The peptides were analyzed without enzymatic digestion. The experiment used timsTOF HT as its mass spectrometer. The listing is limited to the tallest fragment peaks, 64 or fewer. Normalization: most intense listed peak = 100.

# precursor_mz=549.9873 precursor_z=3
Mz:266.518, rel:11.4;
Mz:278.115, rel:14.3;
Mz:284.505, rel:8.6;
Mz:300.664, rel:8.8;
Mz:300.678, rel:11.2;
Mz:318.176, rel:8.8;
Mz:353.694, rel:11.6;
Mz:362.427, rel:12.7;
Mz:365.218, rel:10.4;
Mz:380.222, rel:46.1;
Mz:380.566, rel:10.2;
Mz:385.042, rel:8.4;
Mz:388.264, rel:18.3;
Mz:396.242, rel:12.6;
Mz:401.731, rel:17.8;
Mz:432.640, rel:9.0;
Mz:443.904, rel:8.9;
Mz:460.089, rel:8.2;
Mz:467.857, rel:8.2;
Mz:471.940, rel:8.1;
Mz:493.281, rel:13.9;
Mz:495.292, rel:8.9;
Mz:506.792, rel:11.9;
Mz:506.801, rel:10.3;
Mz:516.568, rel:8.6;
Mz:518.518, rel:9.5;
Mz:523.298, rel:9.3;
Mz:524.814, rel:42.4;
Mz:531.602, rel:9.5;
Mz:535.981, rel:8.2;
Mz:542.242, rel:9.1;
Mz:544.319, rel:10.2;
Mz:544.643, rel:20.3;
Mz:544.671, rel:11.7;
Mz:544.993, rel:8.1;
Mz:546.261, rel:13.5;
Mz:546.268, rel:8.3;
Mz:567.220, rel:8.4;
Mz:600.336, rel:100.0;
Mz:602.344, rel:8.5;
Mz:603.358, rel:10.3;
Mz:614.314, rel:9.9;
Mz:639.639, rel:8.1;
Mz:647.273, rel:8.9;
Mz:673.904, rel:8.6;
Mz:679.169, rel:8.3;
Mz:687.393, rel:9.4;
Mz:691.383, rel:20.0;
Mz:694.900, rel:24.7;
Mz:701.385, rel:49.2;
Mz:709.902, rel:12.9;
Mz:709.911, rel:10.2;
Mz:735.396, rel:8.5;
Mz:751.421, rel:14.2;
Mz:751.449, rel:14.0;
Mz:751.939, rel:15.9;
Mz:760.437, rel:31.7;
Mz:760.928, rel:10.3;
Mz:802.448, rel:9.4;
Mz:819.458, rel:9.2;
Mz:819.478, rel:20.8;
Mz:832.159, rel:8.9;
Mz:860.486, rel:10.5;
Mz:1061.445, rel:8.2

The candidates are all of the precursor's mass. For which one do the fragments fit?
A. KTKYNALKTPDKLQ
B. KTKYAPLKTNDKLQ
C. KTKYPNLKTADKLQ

Answer: A, KTKYNALKTPDKLQ. Matches among the b and y ions: 10 for A, 4 for B and 4 for C.

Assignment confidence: high
Ions assigned:
b5++	318.176
b6++	353.694
b7-NH3++	401.731
b9++	524.814
precursor-NH3+++	544.319
y5	600.336
b12++	694.900
y6	701.385
y12++	709.902
y13-H2O++	751.421
b13++	751.449
y13++	760.437
b7-NH3	802.448
b7	819.478